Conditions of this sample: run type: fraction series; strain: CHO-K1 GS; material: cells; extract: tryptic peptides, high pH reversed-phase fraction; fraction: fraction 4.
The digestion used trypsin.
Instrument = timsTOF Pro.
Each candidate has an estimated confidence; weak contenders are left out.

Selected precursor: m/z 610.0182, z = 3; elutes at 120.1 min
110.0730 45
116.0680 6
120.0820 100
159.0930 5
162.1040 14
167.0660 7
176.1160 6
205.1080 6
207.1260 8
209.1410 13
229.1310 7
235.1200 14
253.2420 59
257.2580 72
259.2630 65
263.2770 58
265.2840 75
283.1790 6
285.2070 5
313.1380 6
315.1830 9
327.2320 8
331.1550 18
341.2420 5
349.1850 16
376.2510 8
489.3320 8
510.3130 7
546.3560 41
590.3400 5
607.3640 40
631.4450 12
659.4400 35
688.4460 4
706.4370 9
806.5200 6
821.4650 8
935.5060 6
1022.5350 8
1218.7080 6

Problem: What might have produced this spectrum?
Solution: [+304.2071]-ALGLFSNDVPHVVR - confident, 99%

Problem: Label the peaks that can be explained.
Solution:
ion	m/z
H immonium	110.0730
F immonium	120.0820
b1	376.2510
b2	489.3320
y4	510.3130
b3	546.3560
y5-17	590.3400
y5	607.3640
a4	631.4450
b4	659.4400
y6	706.4370
y7	821.4650
y8	935.5060
y9	1022.5350

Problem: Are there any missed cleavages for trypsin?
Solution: Count: 0.